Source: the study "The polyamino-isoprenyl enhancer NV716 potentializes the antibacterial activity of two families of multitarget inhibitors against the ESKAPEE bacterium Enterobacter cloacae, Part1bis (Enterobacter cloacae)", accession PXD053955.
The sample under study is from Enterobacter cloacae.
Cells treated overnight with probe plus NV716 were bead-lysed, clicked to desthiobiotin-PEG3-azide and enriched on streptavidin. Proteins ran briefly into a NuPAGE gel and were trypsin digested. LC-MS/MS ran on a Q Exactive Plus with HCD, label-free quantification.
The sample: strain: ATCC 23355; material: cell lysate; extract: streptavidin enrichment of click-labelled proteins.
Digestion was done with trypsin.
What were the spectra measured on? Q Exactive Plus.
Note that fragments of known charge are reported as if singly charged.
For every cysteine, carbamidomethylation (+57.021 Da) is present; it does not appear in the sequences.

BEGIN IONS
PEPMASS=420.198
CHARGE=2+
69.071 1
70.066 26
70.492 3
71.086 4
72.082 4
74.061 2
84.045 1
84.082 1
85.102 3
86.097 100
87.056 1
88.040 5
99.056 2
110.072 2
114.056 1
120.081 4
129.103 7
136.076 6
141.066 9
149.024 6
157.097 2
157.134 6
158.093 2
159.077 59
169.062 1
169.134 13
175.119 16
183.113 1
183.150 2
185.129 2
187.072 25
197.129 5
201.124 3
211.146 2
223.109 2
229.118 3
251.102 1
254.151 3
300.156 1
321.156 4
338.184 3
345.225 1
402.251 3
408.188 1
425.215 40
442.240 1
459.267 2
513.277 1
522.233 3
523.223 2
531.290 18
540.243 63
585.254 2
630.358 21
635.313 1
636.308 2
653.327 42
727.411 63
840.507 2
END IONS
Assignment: DALDSYR (confidence 85%); else ADLDSYR (confidence 10%)
More than one sequence is compatible with the scan.
Elemental formula: C35H54N10O14; Matched intensity: 64%; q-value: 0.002; Organism: Enterobacter cloacae; Precursor neutral mass: 838.381 Da
Fragment annotation under the best match:
175.119: y1
338.184: y2
425.215: y3
540.243: y4
653.327: y5
187.072: b2
300.156: b3
158.093: y1-NH3
321.156: y2-NH3
408.188: y3-NH3
522.233: y4-H2O
635.313: y5-H2O
169.062: b2-H2O
88.040: a1
159.077: a2
157.134: AL-CO internal
185.129: AL internal
201.124: LD-CO internal
223.109: SY-CO internal
229.118: LD internal
251.102: SY internal
86.097: imm. L/I
136.076: imm. Y